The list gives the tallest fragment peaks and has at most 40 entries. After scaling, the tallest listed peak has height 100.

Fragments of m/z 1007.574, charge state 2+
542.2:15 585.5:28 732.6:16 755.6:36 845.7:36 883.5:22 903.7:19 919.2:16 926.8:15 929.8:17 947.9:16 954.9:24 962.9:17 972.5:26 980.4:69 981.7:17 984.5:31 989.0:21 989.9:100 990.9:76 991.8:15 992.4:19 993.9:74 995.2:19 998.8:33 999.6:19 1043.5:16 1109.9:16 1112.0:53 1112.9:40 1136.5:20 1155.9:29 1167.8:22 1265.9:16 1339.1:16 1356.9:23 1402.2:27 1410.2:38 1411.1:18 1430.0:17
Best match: FSGAELANILNEAVILAIR
How sure: high
PTMs: none
Elemental formula: C91H152N24O27
Calculated mass: 2013.1259 Da
Measured neutral mass: 2013.133 Da
Order not fixed by the main ion series: F1-L6, N8-I9, L10-E12, A13-V14, I15-R19
Fragment ions: 585.5 (y5); 755.6 (y7); 1112.0 (y10); 1339.1 (y12); 1410.2 (y13); 903.7 (b9); 1430.0 (b14); 981.7 (y9-NH3); 1112.9 (y10+i); 1411.1 (y13+i)

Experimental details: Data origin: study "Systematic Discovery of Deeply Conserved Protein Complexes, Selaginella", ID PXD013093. The sample was sourced from Selaginella moellendorffii. The sample: run type: fraction series; material: green tissue; extract: native protein extract, size exclusion chromatography; fraction: SEC fraction 05. The proteins underwent trypsin digestion. Mass spectrometer: Orbitrap Fusion Lumos. Fragments were measured at unit resolution, so match them within 0.5 m/z.